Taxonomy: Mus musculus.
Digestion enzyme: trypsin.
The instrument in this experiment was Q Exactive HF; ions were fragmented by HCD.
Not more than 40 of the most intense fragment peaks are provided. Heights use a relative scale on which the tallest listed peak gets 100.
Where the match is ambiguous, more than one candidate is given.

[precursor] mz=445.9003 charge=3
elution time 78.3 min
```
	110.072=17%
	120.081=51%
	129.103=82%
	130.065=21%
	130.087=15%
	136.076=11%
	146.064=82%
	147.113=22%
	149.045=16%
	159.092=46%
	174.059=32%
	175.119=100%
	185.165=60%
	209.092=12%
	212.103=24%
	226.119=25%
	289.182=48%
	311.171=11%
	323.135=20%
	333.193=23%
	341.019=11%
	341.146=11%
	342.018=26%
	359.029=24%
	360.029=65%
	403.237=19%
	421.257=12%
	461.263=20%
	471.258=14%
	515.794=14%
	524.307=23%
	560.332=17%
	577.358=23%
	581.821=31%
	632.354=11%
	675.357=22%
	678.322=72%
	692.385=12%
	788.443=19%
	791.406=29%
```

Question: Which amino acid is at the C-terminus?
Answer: That is arginine (R).

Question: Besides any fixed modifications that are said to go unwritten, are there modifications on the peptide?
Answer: Yes, modified as follows: acetylation on the N-terminus.

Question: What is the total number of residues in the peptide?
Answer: The peptide is 10 residues long.

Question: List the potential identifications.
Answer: (ac)-MDNKLDVFRR
Certainty: confident, 99%

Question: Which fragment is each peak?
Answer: 120.081 (imm. F); 146.064 (a1); 174.059 (b1); 175.119 (y1); 289.182 (y4++); 403.237 (y6++); 461.263 (y3-NH3); 471.258 (DNKL internal); 515.794 (y8-NH3++); 524.307 (y8++); 560.332 (y4-NH3); 577.358 (y4); 581.821 (y9++); 675.357 (y5-NH3); 692.385 (y5); 788.443 (y6-NH3)

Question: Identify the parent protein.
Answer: Sulfotransferase 1 family member D1 (Sult1d1, Q3UZZ6), residues 1 to 10.

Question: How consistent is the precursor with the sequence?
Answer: Calculated m/z 445.8994 implies an error of +1.9 ppm.